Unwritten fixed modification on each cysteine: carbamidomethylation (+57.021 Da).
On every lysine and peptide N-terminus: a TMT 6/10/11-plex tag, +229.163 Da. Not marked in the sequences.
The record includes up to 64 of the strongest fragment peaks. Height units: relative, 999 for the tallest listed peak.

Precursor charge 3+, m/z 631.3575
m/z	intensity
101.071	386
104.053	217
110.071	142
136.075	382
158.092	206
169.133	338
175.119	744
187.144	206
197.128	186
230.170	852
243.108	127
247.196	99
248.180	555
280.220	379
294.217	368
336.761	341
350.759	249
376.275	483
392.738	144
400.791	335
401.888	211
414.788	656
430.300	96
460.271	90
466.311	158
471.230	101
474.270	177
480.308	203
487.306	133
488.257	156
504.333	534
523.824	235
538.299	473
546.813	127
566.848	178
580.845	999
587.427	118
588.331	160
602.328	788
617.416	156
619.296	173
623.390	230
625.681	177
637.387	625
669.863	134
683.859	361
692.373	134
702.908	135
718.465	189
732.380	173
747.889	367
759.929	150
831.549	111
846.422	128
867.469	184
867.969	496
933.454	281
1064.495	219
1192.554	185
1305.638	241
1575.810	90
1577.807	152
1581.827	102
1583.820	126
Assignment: KIQMSNLMNQAR
Match confidence: high, 99%
Modified residues: only the fixed ones; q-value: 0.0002; Organism: Mus musculus; Measured neutral mass: 1891.051 Da; Residues whose order the peaks leave open: Q10-A11
Labelled peaks: 580.85 is b(6)^2+ | 230.17 is intact tag | 175.12 is y(1) | 414.79 is b(3)^2+ | 637.39 is b(7)^2+ | 101.07 is Imm-Q | 294.22 is b(1)^2+ | 933.45 is y(8) | 350.76 is b(2)^2+ | 1305.64 is y(11) | 523.82 is b(5)^2+ | 1064.50 is y(9) | 104.05 is Imm-M | 158.09 is y(1)-NH3 | 480.31 is b(4)^2+ | 1192.55 is y(10) | 625.68 is prec-NH3^3+ | 619.30 is y(5) | 732.38 is y(6) | 488.26 is y(4) | 759.93 is b(9)^2+ | 702.91 is b(8)^2+ | 846.42 is y(7) | 587.43 is b(1) | 471.23 is y(4)-NH3

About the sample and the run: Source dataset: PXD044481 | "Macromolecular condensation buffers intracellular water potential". Species sampled: Mus musculus. The proteins were cleaved with trypsin. Acquisition: HCD on Q Exactive.